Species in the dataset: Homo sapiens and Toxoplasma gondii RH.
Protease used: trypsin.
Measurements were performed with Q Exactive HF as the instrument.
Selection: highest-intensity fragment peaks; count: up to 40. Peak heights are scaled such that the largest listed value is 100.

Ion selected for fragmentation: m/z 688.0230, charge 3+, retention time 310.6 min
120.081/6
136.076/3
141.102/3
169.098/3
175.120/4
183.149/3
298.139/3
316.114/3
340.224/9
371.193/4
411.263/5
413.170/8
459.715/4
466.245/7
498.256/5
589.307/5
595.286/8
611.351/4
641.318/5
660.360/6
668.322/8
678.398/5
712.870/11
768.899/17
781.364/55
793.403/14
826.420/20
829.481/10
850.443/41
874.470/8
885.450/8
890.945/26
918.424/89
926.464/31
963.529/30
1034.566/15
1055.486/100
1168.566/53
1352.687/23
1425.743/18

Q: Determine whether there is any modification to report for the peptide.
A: No modification to report.

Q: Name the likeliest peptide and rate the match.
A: {"IPAEDLAALIHHWESGFR": "secure"}

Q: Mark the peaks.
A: y1 (175.120), y4 (466.245), y5 (595.286), y6 (781.364), y7 (918.424), y7^2 (459.715), y8 (1055.486), y9 (1168.566), y11 (1352.687), y14^2 (826.420), y15^2 (890.945), y16^2 (926.464), a2 (183.149), int PA-CO (141.102), int PA (169.098), int PAE (298.139), int AED (316.114), int DLAA (371.193), int PAED (413.170), F immonium (120.081)